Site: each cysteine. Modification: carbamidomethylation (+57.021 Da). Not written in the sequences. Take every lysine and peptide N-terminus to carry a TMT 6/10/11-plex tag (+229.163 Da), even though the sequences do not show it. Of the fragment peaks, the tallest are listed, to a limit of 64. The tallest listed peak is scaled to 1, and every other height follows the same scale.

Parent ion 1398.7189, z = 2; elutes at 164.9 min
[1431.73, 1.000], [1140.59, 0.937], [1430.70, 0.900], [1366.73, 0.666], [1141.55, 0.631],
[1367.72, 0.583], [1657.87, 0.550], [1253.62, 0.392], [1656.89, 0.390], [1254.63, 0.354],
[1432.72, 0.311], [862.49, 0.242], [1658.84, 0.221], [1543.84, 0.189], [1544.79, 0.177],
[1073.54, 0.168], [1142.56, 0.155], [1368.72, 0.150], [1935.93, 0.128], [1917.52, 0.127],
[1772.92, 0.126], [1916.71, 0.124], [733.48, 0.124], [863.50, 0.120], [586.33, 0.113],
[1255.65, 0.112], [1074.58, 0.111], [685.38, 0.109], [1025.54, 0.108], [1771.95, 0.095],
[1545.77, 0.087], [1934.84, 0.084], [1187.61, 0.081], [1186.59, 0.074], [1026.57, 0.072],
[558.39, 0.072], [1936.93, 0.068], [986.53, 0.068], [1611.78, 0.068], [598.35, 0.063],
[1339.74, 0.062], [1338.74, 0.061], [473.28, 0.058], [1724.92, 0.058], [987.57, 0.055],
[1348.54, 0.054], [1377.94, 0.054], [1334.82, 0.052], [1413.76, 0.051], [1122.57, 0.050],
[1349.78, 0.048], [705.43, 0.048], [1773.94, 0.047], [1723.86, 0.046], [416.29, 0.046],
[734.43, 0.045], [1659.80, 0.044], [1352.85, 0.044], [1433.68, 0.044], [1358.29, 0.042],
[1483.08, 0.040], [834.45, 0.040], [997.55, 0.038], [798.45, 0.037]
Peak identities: 416.29 b2, 473.28 b3, 558.39 a4, 586.33 b4, 598.35 y4, 685.38 y5, 705.43 a5, 733.48 b5, 734.43 b5 13C, 798.45 y6, 834.45 a6, 862.49 b6, 863.50 b6 13C, 986.53 y8, 997.55 a7, 1025.54 b7, 1026.57 b7 13C, 1073.54 y9, 1074.58 y9 13C, 1122.57 b8-H2O, 1140.59 b8, 1141.55 b8 13C, 1186.59 y10, 1253.62 b9, 1254.63 b9 13C, 1338.74 a10, 1366.73 b10, 1367.72 b10 13C, 1413.76 y12-NH3, 1430.70 y12, 1431.73 y12 13C, 1543.84 y13, 1544.79 y13 13C, 1656.89 y14, 1723.86 b13, 1724.92 b13 13C, 1771.95 y15, 1772.92 y15 13C, 1934.84 y16
Best hit: GEGLFEYDLLPFLSSTISPYYR
Probability: 0.99
PTMs: only the fixed ones
Calculated mass: 2795.4261 Da
Explained intensity: 76%
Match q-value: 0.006
Precursor neutral mass: 2795.423 Da
Stretches of unproven order: G1-E2, P11-F12, S15-T16, P19-R22

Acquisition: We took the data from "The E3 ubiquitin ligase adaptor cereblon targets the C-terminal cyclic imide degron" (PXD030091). The study covers Homo sapiens and Bos taurus. The sample: material: eye lens; extract: tryptic peptides, high-pH reversed-phase fraction; fraction: 4. Enzyme: trypsin. Tandem mass spectra were obtained on Orbitrap Fusion Lumos by means of CID fragmentation. The fragment scans are low resolution (about ±0.5 m/z).